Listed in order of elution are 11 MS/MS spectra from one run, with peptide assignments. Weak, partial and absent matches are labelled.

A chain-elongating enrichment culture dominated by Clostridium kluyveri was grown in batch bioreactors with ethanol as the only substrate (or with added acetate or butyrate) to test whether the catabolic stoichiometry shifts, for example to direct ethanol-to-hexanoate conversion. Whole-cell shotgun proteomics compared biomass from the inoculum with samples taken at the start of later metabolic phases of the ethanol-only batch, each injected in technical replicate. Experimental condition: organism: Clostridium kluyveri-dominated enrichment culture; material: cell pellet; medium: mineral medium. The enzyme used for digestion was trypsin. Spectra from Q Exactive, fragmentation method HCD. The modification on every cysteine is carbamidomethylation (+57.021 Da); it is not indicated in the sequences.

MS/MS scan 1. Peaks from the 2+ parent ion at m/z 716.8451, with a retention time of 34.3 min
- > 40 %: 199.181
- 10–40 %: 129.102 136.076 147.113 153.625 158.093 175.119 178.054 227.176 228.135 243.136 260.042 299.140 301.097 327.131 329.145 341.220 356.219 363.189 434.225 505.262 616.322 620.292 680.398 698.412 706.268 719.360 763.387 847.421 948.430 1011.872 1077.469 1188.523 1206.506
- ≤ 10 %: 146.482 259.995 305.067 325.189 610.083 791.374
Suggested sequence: LIEENN[+0.9840]VDAASEK
Confidence in the match: 60%
Other candidates: LIEEN[+0.9840]NVDAASEK 35%
Same sequence; the site is what is uncertain.
Peaks accounted for (top candidate): 129.102 [y1-H2O]; 147.113 [y1]; 199.181 [a2]; 227.176 [b2]; 243.136 [internal IE]; 329.145 [internal NN[+0.9840]V]; 356.219 [b3]; 363.189 [y3]; 434.225 [y4]; 505.262 [y5]; 620.292 [y6]; 719.360 [y7]; 948.430 [y9]; 1077.469 [y10]; 1206.506 [y11]

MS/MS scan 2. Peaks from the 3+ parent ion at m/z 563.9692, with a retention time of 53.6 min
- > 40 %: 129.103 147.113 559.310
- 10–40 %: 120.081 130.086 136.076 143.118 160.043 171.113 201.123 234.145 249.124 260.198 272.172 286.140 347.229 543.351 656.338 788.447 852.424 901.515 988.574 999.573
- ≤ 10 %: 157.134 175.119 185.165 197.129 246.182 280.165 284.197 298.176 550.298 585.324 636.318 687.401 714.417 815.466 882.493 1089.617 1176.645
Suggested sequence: IGDIN[+0.9840]STTVTKPDLSK
Confidence in the match: 80%
Other candidates: IGDINSTTVTKPDLSK isolated at M+1 10%
The extra dalton could be deamidation or an isotope peak.
Peaks accounted for (top candidate): 129.103 [y1-H2O]; 130.086 [y1-NH3]; 143.118 [a2]; 147.113 [y1]; 171.113 [b2]; 234.145 [y2]; 286.140 [b3]; 347.229 [y3]; 559.310 [y5]; 687.401 [y6]; 788.447 [y7]; 988.574 [y9]; 1089.617 [y10]; 1176.645 [y11]

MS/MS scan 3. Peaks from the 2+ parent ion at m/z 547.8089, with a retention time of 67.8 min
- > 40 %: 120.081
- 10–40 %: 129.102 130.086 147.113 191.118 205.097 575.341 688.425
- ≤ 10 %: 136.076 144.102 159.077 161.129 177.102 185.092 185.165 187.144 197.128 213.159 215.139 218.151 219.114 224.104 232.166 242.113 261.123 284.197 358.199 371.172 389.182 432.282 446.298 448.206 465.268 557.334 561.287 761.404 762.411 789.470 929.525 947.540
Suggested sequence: FGTTIE[+14.0157]TLAK
Confidence in the match: 80%
Other candidates: something unlisted 20%
Peaks accounted for: 120.081 [F immonium]; 129.102 [y1-H2O]; 130.086 [y1-NH3]; 147.113 [y1]; 159.077 [internal GT]; 177.102 [a2]; 187.144 [internal TI-CO]; 197.128 [internal TI-H2O]; 205.097 [b2]; 215.139 [internal TI]; 218.151 [y2]; 358.199 [internal TIE[+14.0157]]; 389.182 [b4-H2O]; 432.282 [y4]; 465.268 [y9-H2O++]; 557.334 [y5-H2O]; 575.341 [y5]; 688.425 [y6]; 789.470 [y7]; 929.525 [y9-H2O]; 947.540 [y9]

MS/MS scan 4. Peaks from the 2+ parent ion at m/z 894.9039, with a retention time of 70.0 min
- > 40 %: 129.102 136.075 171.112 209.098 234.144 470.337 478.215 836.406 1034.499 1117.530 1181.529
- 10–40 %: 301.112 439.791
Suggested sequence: LGASDYM[+15.9949]DGGLTIEDSK isolated at M+1
Confidence in the match: 90%
Other candidates: n/a
Monoisotopic mass: 1786.7931 Da
Backbone bonds with an ion: 5 of 16
Peaks accounted for: 129.102 [y1-H2O]; 136.075 [Y immonium]; 171.112 [b2]; 234.144 [y2]; 478.215 [y4]; 1034.499 [y10]; 1117.530 [y11-CH4SO]; 1181.529 [y11]

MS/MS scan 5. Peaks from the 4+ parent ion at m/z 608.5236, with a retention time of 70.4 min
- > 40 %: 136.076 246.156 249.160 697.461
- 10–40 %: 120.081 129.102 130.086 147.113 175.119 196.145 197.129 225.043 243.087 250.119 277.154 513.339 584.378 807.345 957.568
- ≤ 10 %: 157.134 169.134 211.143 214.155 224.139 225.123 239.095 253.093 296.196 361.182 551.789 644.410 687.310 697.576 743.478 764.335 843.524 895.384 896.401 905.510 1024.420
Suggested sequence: QLNYDAIHDTVHEMCKDDAR
Confidence in the match: 40%
Other candidates: something unlisted 60%
Peaks accounted for: 136.076 [Y immonium]; 175.119 [y1]; 214.155 [a2]; 224.139 [b2-H2O]; 225.123 [b2-NH3]; 246.156 [y2]; 361.182 [y3]; 687.310 [b6-H2O]; 764.335 [y6]; 807.345 [y13++]; 895.384 [y7]; 1024.420 [y8]

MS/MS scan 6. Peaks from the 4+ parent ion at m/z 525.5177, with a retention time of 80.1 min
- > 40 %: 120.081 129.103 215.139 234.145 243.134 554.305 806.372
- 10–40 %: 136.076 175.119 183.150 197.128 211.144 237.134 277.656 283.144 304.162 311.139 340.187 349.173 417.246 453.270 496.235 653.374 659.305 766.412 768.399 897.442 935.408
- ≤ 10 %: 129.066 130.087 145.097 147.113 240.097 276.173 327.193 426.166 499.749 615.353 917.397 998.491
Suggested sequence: FKPLELEQDTEDVHIER isolated at M+1
Confidence in the match: 99%
Other candidates: n/a
Monoisotopic mass: 2097.0378 Da
Backbone bonds with an ion: 10 of 16
Peaks accounted for: 120.081 [F immonium]; 175.119 [y1]; 276.173 [b2]; 277.656 [y4++]; 304.162 [y2]; 327.193 [y5++]; 340.187 [internal PLE]; 417.246 [y3]; 453.270 [internal PLEL]; 499.749 [y8++]; 554.305 [y4]; 615.353 [b5]; 653.374 [y5]; 768.399 [y6]; 897.442 [y7]; 998.491 [y8]

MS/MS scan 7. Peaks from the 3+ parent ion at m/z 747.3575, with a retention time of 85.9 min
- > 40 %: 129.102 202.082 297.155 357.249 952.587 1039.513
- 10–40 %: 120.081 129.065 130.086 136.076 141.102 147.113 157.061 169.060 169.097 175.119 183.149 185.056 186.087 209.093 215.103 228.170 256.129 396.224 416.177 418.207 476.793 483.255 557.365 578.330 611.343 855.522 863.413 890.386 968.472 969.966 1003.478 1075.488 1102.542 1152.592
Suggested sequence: SNVDVANYSHIAQNDLWHR isolated at M+1
Confidence in the match: 80%
Other candidates: SNVDVAN[+0.9840]YSHIAQNDLWHR 10%
The extra dalton could be deamidation or an isotope peak.
Peaks accounted for (top candidate): 136.076 [Y immonium]; 175.119 [y1]; 185.056 [b2-NH3]; 202.082 [b2]; 416.177 [b4]; 611.343 [y4]; 968.472 [y7]; 969.966 [y16++]; 1039.513 [y8]; 1152.592 [y9]

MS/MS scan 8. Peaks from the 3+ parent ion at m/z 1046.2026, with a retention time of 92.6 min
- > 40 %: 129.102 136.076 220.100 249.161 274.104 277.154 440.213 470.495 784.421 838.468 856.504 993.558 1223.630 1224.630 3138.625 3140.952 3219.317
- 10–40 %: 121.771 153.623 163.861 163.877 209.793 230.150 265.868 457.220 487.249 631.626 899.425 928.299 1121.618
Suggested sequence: TGDITKEDSDAIVNPANSALQHGGGAALAIAR isolated at M+3
Confidence in the match: 55%
Other candidates: something unlisted 45%
Peaks accounted for: 274.104 [b3]; 856.504 [y10]; 993.558 [y11]; 1121.618 [y12]

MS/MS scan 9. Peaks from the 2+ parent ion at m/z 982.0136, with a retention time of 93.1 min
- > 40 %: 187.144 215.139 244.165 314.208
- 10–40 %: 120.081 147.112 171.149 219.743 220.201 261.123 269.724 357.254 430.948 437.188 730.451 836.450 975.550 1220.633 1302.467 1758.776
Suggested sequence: TIVVGGSENMSASPYLIPK
Confidence in the match: 90%
Other candidates: n/a
Monoisotopic mass: 1962.0132 Da
Backbone bonds with an ion: 8 of 18
Peptide ends: one end was not made by the enzyme
Peaks accounted for: 147.112 [y1]; 187.144 [a2]; 215.139 [b2]; 244.165 [y2]; 261.123 [internal PY]; 314.208 [b3]; 357.254 [y3]; 730.451 [y6]; 975.550 [y9]; 1220.633 [y11]

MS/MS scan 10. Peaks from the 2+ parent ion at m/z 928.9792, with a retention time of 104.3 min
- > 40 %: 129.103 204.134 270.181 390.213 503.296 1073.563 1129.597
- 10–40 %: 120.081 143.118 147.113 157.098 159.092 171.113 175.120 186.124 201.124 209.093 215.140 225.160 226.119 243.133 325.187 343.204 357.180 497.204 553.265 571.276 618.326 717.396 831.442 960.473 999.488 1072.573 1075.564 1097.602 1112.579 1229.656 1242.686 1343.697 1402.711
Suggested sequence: GVIEN[+0.9840]GGGVIENVDIWGK
Confidence in the match: 50%
Other candidates: GVIENGGGVIENVDIWGK isolated at M+1 40%
The extra dalton could be deamidation or an isotope peak.
Peaks accounted for (top candidate): 129.103 [a2]; 147.113 [y1]; 157.098 [b2]; 159.092 [W immonium]; 186.124 [y2-H2O]; 204.134 [y2]; 215.140 [internal IE-CO]; 243.133 [internal IE]; 270.181 [b3]; 390.213 [y3]; 503.296 [y4]; 553.265 [b6-H2O]; 571.276 [b6]; 618.326 [y5]; 717.396 [y6]; 831.442 [y7]; 960.473 [y8]; 1073.563 [y9]; 1229.656 [y11]; 1343.697 [y13]

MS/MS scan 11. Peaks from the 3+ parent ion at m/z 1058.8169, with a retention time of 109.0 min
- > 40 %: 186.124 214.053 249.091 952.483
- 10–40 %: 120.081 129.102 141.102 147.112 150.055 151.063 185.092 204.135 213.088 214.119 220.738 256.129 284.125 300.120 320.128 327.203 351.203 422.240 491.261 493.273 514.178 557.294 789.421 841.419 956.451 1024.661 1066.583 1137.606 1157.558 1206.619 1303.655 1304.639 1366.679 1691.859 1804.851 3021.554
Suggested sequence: TM[+15.9949]APDSAGSQFFIMANNAPHLDGQYAAFGK isolated at M+1
Confidence in the match: 75%
Other candidates: TM[+15.9949]APDSAGSQ[+0.9840]FFIMANNAPHLDGQYAAFGK 10%; something unlisted 15%
The extra dalton could be deamidation or an isotope peak.
Peaks accounted for (top candidate): 120.081 [F immonium]; 129.102 [y1-H2O]; 147.112 [y1]; 185.092 [b2-CH4SO]; 186.124 [y2-H2O]; 204.135 [y2]; 249.091 [b2]; 256.129 [b3-CH4SO]; 284.125 [internal APD]; 300.120 [internal PDS]; 320.128 [b3]; 351.203 [y3]; 422.240 [y4]; 493.273 [y5]; 841.419 [y8]; 956.451 [y9]; 1303.655 [y12]; 1804.851 [y17]